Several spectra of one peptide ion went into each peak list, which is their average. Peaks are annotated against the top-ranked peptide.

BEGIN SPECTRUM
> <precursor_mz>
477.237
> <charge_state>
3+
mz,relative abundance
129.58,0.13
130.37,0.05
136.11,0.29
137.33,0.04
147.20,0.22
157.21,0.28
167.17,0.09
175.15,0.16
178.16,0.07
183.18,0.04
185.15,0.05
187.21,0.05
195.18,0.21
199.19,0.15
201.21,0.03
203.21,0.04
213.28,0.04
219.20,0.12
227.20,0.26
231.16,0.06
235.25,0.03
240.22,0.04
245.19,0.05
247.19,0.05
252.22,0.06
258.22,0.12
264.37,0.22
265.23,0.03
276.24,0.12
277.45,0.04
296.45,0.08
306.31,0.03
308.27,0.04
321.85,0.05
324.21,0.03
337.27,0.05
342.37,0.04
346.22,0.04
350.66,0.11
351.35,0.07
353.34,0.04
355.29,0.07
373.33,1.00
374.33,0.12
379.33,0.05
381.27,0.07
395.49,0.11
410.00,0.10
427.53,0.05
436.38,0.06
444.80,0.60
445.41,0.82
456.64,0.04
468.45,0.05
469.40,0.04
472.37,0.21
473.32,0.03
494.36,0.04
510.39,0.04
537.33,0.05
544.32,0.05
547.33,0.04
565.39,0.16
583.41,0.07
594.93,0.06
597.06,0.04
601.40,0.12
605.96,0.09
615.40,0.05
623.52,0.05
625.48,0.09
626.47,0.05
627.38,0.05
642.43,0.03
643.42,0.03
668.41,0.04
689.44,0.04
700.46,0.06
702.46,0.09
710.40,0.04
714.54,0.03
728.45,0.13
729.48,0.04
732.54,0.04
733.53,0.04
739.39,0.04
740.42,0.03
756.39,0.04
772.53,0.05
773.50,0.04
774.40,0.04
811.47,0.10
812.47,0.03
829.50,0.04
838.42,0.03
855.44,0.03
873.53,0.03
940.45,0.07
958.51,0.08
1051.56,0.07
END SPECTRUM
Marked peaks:
147.20	y1
276.24	y2
373.33	y3
472.37	y4
601.40	y5
702.46	y6
1051.56	y9
594.93	y10(2+)
623.52	y11(2+)
185.15	b2
379.33	b4
436.38	b5
565.39	b6
728.45	b7
829.50	b8
958.51	b9
642.43	b12(2+)
258.22	y2-H2O
355.29	y3-H2O
583.41	y5-H2O
167.17	b2-H2O
811.47	b8-H2O
157.21	a2
136.11	imm Y
374.33	y3+i
473.32	y4+i
729.48	b7+i
812.47	b8-H2O+i
Candidates, best first:
- ALGHGEYTEVPEK | 0.99
PTMs: none
Molecular formula: C63H96N16O22
Calculated monoisotopic mass: 1428.6885 Da
Backbone bonds with an ion: 11 of 12
Residues whose order the peaks leave open: A1-L2

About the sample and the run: This sample is of Zea mays origin. The spectra were recorded with HCD fragmentation. Fragment tolerance: 0.5 m/z.